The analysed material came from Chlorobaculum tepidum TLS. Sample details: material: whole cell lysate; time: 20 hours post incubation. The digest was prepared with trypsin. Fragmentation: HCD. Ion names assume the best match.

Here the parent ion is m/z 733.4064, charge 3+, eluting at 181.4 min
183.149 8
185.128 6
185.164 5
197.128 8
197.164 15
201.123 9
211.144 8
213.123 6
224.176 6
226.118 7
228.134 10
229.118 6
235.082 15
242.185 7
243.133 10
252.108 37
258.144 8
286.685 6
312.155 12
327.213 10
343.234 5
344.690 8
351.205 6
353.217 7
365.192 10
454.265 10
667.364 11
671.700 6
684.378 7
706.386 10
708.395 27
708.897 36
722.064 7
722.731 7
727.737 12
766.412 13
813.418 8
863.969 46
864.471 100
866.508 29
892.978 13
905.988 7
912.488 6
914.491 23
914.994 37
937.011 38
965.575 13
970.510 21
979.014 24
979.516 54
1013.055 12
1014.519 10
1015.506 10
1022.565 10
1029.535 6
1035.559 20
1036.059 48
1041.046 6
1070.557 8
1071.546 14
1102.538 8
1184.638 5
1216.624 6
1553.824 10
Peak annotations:
mz,ion
344.690,y5++
708.395,y12++
863.969,y15++
914.491,y16++
979.014,y17++
1035.559,y18++
242.185,b2+
1070.557,y9-H2O+
1071.546,y9-NH3+
905.988,y16-NH3++
224.176,b2-H2O+
353.217,b3-H2O+
454.265,b4-H2O+
343.234,a3+
312.155,int PVD
708.897,y12++ M+1
914.994,y16++ M+1
979.516,y17++ M+1
1036.059,y18++ M+1
Peptide candidates:
1. KLETPVDTLLSVVDREIDR, probability 90%
PTMs: none
Elemental formula: C95H164N26O33
Calculated monoisotopic mass: 2197.1954 Da
Error: +0.9 ppm
Matched intensity: 41%
Cleavages seen: 6 of 18
Organism: Chlorobaculum tepidum